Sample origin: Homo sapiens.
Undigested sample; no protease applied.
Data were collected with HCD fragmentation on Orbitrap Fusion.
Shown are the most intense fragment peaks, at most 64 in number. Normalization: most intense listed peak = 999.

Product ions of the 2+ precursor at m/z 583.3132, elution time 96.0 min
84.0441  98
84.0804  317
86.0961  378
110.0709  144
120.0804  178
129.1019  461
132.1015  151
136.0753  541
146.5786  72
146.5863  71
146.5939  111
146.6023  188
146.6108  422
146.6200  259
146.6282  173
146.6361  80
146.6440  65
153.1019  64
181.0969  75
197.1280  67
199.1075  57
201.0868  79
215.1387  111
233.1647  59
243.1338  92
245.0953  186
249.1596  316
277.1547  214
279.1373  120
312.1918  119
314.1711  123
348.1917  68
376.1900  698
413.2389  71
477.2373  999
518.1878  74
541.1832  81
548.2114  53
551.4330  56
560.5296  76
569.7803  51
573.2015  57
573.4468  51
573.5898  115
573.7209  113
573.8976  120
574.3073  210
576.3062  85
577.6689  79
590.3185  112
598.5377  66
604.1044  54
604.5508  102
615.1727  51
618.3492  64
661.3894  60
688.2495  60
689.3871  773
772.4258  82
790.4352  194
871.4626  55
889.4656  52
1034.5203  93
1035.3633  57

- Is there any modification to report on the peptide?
  Yes, it is modified: oxidation on M9.

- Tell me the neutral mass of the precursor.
  From (m/z − 1.00728) × 2 we get 1164.612 Da.

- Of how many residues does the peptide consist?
  Its length is 10 residues.

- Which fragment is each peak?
  m/z 132.1015: y1
m/z 279.1373: y2
m/z 376.1900: y3
m/z 576.3062: y5
m/z 889.4656: y8
m/z 277.1547: b2
m/z 348.1917: b3
m/z 477.2373: b4
m/z 590.3185: b5
m/z 689.3871: b6
m/z 790.4352: b7
m/z 1034.5203: b9
m/z 215.1387: y2-CH4SO
m/z 312.1918: y3-CH4SO
m/z 413.2389: y4-CH4SO
m/z 871.4626: y8-H2O
m/z 772.4258: b7-H2O
m/z 249.1596: a2
m/z 661.3894: a6
m/z 574.3073: precursor-H2O²⁺
m/z 181.0969: internal TP-H2O
m/z 199.1075: internal TP
m/z 201.0868: internal AE
m/z 243.1338: internal EL
m/z 245.0953: internal PM(ox)
m/z 314.1711: internal LAE
m/z 84.0441: immonium E-H2O
m/z 86.0961: immonium L/I
m/z 136.0753: immonium Y

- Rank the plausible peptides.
  #1 YLAELVTPM(ox)L 0.99